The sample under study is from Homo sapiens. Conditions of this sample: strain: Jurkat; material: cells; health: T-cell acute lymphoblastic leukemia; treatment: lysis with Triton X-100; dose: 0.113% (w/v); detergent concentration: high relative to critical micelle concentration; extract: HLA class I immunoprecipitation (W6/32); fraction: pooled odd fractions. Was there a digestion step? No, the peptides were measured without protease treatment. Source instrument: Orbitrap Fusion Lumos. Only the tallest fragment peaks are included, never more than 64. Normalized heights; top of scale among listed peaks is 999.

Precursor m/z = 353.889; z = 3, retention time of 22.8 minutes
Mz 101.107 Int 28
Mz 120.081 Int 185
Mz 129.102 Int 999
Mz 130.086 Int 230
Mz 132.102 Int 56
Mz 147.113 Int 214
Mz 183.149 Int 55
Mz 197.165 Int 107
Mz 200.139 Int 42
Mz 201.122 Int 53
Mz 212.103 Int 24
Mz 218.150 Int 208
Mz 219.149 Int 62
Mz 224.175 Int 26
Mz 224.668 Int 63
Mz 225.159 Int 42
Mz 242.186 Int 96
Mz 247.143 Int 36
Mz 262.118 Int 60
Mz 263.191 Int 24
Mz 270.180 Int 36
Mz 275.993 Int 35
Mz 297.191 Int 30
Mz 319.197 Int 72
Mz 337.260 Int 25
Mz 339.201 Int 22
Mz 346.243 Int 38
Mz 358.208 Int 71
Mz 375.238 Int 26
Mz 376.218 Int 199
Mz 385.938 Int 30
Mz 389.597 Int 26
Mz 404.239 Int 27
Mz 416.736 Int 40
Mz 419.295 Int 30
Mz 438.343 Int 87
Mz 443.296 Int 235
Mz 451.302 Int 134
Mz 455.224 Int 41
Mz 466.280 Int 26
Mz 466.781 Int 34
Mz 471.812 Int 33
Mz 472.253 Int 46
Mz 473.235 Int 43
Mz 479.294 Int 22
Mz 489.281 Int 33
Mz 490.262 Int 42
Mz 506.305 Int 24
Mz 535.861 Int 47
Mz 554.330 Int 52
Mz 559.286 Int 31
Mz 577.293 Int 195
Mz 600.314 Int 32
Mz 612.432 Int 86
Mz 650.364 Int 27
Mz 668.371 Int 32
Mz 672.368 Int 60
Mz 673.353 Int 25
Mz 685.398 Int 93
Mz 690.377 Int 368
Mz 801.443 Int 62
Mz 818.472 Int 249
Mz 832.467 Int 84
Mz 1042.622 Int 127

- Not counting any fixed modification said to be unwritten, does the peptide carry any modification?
  No, nothing to report.

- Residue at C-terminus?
  Residue: lysine (K).

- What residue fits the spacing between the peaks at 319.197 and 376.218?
  The spacing of 57.021 matches glycine (G), whose residue mass is 57.021.

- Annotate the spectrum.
  y1 +K: 147.113
y2 +A: 218.150
y3 +T: 319.197
y4 +G: 376.218
y5 +N: 490.262
y6 +S: 577.293
y7 +L: 690.377
y8 +K: 818.472
y9^2 +I: 466.280
b2 +KI: 242.186
y1-H2O: 129.102
y1-NH3: 130.086
y2-H2O: 200.139
y2-NH3: 201.122
y4-H2O: 358.208
y5-H2O: 472.253
y5-NH3: 473.235
y6-H2O: 559.286
y7-H2O: 672.368
y7-NH3: 673.353
y8-NH3: 801.443
b2-H2O: 224.175
b2-NH3: 225.159
a1: 101.107

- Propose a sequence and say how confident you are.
  KIKLSNGTAK, secure
Apparently also in the isolation window: KVFNQPKAK/3 at m/z 353.88, with y3 346.243, b3 375.238, y4 443.296, b4 489.281, y6 685.398, y7 832.467